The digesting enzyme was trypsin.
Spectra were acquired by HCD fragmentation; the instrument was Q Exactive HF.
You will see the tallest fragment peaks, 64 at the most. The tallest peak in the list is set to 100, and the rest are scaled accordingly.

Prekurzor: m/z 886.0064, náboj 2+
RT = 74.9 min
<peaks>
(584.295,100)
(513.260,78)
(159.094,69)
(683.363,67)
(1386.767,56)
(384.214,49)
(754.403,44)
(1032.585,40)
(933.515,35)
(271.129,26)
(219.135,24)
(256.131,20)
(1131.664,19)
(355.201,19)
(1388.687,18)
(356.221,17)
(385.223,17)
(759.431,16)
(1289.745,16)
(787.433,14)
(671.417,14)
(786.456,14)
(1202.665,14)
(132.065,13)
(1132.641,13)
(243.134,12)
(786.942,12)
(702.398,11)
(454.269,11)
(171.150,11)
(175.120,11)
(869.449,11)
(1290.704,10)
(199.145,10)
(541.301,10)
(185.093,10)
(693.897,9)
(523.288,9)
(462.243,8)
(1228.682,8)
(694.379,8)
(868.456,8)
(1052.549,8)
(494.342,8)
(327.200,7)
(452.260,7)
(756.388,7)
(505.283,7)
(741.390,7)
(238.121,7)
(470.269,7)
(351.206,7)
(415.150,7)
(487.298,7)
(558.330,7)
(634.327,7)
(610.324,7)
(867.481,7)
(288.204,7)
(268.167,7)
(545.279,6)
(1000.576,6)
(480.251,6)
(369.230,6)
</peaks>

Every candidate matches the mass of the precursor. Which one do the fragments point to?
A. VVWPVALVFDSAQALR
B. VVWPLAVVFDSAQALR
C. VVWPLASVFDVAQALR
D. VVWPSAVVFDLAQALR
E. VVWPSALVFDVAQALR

D. Matched b and y ions stand at 10 for A, 10 for B, 10 for C, 15 for D and 11 for E.

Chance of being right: 0.99
What each peak is: 159.094 = immonium W | 1386.767 = y13 | 1032.585 = y9 | 933.515 = y8 | 256.131 = int(PSA) | 1131.664 = y10 | 355.201 = int(PSAV) | 385.223 = b3 | 1289.745 = y12 | 671.417 = y6 | 786.456 = y7 | 786.942 = y14(2+) | 454.269 = int(PSAVV) | 171.150 = a2 | 175.120 = y1 | 199.145 = b2 | 541.301 = y5-17 | 693.897 = y13(2+) | 238.121 = int(PSA-18) | 470.269 = y4-17 | 487.298 = y4 | 558.330 = y5 | 288.204 = y2